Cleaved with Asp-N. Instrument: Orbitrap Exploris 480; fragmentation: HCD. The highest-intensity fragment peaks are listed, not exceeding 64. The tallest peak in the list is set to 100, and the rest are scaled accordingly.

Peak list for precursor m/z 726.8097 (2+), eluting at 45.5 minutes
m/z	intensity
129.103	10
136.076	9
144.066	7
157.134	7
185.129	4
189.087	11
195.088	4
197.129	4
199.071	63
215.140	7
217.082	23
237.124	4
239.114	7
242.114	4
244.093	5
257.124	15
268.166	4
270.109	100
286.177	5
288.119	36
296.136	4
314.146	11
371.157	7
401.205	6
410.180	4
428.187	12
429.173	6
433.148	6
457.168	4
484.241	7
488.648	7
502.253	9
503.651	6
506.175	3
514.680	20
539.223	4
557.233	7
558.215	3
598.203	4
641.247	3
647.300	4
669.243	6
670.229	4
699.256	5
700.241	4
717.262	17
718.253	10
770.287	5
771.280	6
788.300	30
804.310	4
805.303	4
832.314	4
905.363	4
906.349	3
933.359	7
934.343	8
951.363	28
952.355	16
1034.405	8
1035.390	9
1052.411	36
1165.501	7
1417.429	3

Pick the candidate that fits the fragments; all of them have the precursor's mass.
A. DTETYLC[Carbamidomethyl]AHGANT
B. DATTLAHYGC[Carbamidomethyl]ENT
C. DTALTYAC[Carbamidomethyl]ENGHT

Answer: C (DTALTYAC[Carbamidomethyl]ENGHT). Matched b and y ions per candidate: 1 for A, 4 for B and 13 for C.

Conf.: very high
Assignments:
ion	m/z
y2	257.124
y3	314.146
y4	428.187
y5	557.233
y6	717.262
y7	788.300
y8	951.363
y9	1052.411
y10	1165.501
b2	217.082
b3	288.119
b4	401.205
b5	502.253
y2-H2O	239.114
y3-H2O	296.136
y4-H2O	410.180
y5-H2O	539.223
y6-H2O	699.256
y6-NH3	700.241
y7-H2O	770.287
y7-NH3	771.280
y8-H2O	933.359
y8-NH3	934.343
y9-H2O	1034.405
y9-NH3	1035.390
b2-H2O	199.071
b3-H2O	270.109
b5-H2O	484.241
b6-H2O	647.300
a2	189.087
AL-CO internal	157.134
AL internal	185.129
GH internal	195.088
LT-H2O internal	197.129
LT internal	215.140
EN internal	244.093
TAL-H2O internal	268.166
TAL internal	286.177
Imm-Y	136.076